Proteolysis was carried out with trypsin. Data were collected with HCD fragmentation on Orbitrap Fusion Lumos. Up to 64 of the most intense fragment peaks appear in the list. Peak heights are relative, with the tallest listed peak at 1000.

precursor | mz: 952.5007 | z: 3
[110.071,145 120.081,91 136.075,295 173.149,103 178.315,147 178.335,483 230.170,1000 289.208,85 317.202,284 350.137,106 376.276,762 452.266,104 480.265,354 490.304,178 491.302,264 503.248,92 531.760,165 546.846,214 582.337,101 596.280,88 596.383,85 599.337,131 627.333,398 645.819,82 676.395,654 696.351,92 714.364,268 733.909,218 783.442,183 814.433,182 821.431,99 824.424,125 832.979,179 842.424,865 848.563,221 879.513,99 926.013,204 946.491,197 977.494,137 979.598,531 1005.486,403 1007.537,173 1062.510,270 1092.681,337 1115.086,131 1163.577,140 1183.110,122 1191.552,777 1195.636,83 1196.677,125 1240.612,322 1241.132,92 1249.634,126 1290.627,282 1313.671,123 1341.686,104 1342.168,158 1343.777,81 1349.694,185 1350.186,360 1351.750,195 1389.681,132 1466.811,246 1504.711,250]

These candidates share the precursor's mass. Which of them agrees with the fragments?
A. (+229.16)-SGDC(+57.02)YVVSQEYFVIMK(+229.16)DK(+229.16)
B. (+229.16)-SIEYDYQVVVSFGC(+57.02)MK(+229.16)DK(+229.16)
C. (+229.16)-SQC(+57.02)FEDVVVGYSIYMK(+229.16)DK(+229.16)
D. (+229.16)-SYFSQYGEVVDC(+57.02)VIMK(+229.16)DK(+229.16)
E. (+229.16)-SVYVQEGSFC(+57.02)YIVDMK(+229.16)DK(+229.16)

Final answer: D, (+229.16)-SYFSQYGEVVDC(+57.02)VIMK(+229.16)DK(+229.16). The counts of b and y ions that match are 11 for A, 8 for B, 8 for C, 29 for D and 8 for E.

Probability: 99%
Explained peaks: 120.081 [immonium F], 136.075 [immonium Y], 230.170 [cleaved tag], 289.208 [a1], 317.202 [b1], 350.137 [int YGE], 376.276 [y1], 452.266 [a2], 480.265 [b2], 490.304 [y4^2+], 491.302 [y2], 546.846 [y5^2+], 596.383 [y6^2+], 599.337 [a3], 627.333 [b3], 676.395 [y7^2+], 696.351 [b4-H2O], 714.364 [b4], 733.909 [y8^2+], 783.442 [y9^2+], 814.433 [a5], 832.979 [y10^2+], 842.424 [b5], 848.563 [y3], 926.013 [y12^2+], 946.491 [precursor-H2O^3+], 977.494 [a6], 979.598 [y4], 1005.486 [b6], 1007.537 [y13^2+], 1062.510 [b7], 1092.681 [y5], 1115.086 [y15^2+], 1183.110 [b16^2+], 1191.552 [b8], 1240.612 [b17^2+], 1290.627 [b9], 1389.681 [b10], 1466.811 [y8], 1504.711 [b11]